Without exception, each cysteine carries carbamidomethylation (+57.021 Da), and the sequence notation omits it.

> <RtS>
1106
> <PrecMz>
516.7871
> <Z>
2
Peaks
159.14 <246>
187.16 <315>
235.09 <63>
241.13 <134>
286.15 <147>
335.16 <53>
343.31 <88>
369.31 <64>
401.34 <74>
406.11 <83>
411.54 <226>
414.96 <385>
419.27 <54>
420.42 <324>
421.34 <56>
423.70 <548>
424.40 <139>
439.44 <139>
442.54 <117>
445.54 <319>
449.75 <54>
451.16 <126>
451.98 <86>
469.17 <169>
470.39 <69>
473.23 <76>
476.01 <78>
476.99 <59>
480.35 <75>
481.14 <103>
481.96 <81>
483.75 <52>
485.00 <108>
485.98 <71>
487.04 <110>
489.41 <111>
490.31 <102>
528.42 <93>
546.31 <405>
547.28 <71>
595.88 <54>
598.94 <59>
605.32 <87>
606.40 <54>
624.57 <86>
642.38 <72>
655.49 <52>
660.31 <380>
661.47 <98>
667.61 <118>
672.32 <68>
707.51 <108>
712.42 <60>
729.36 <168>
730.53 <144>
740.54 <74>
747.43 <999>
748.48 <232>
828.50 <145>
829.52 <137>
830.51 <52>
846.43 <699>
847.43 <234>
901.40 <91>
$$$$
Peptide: SVVSNGKAGTL 99%
Formula: C43H77N13O16; Share of listed intensity explained: 52%; Bond coverage: 8 of 10; Source protein: Thrombospondin-1 (THBS1, P07996); Observed mass: 1031.560 Da; Order not shown by the fragments: A8-T10
Peak assignments: a2 159.14 | b2 187.16 | b3 286.15 | y9++ 423.70 | b5-H2O 469.17 | y10++ 473.23 | y5 489.41 | y6 546.31 | y6 M+1 547.28 | y7-H2O 642.38 | y7 660.31 | y7 M+1 661.47 | b7 672.32 | y8-H2O 729.36 | y8 747.43 | y8 M+1 748.48 | y9 846.43 | y9 M+1 847.43 | b10 901.40

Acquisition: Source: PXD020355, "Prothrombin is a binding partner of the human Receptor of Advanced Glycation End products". The origin of the sample is Homo sapiens. Recorded for this sample: material: plasma; extract: pull-down eluate, SDS-PAGE gel band, trypsin and chymotrypsin in-gel digest; fraction: gel spot 35. Digested with chymotrypsin. Instrument: LTQ Orbitrap, CID. Low-resolution MS/MS; allow 0.5 m/z on fragment masses.